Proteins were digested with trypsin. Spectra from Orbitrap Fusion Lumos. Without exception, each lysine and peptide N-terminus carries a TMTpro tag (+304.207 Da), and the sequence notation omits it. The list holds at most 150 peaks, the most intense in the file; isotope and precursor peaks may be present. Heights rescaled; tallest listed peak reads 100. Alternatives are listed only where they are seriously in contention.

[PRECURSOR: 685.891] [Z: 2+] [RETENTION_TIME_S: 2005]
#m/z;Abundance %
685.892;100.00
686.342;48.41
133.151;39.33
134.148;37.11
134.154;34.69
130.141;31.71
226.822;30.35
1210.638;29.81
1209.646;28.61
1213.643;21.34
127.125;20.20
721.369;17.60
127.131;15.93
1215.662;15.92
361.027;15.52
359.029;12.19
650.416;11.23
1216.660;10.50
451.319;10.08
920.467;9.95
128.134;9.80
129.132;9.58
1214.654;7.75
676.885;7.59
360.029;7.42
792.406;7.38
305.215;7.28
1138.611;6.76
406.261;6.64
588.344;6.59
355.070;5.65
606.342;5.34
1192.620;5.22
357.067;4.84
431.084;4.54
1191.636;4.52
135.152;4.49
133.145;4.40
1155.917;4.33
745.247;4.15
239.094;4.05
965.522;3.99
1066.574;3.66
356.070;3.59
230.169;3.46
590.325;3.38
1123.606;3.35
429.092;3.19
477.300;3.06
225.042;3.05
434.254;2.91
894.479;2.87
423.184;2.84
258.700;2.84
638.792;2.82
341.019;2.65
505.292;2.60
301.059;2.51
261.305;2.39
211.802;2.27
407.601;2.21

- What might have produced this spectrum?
  TAEDAQK 99%

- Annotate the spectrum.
  451.32 [y1], 650.42 [y3], 894.48 [y5], 965.52 [y6], 406.26 [b1], 477.30 [b2], 606.34 [b3], 721.37 [b4], 792.41 [b5], 920.47 [b6], 676.89 [p-18^2], 685.89 [p^2], 305.22 [whole tag], 127.13 [tag reporter], 127.13 [tag reporter], 128.13 [tag reporter], 129.13 [tag reporter], 130.14 [tag reporter], 133.15 [tag reporter], 133.15 [tag reporter], 134.15 [tag reporter], 134.15 [tag reporter], 135.15 [tag reporter]